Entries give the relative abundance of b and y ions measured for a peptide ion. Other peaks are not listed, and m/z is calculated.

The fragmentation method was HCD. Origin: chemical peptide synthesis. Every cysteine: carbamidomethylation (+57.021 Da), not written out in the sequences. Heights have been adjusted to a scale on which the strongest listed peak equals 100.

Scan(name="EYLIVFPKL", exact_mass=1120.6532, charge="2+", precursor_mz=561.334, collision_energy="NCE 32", mz=[357.250, 504.318, 293.113, 603.386, 716.471, 829.555, 260.197, 406.197, 132.102, 519.281], i=[100, 44, 35, 34, 29, 21, 19, 11, 2, 2], ion=["y3", "y4", "b2", "y5", "y6", "y7", "y2", "b3", "y1", "b4"])

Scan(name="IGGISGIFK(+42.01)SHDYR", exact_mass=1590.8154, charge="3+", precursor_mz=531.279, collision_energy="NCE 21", mz=[739.873, 626.309, 711.362, 582.793, 171.113, 338.182, 228.134, 341.218, 682.852, 497.741, 627.828, 428.250, 554.283, 677.300, 994.474, 847.406], i=[100, 68, 40, 15, 9, 7, 6, 6, 5, 3, 3, 2, 2, 2, 2, 1], ion=["y13++", "y10++", "y12++", "y9++", "b2", "y2", "b3", "b4", "y11++", "y7++", "b12++", "b5", "y8++", "y5", "y7", "y6"])

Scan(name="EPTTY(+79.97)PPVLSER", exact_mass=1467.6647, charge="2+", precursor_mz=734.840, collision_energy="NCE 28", mz=[797.452, 1040.481, 399.229, 700.399, 504.278, 391.194, 571.268, 670.318, 621.792, 1141.529, 1242.577, 672.228], i=[100, 15, 13, 8, 7, 6, 6, 6, 5, 5, 5, 2], ion=["y7", "y8", "y7++", "y6", "y4", "y3", "y9++", "y11++", "y10++", "y9", "y10", "b5"])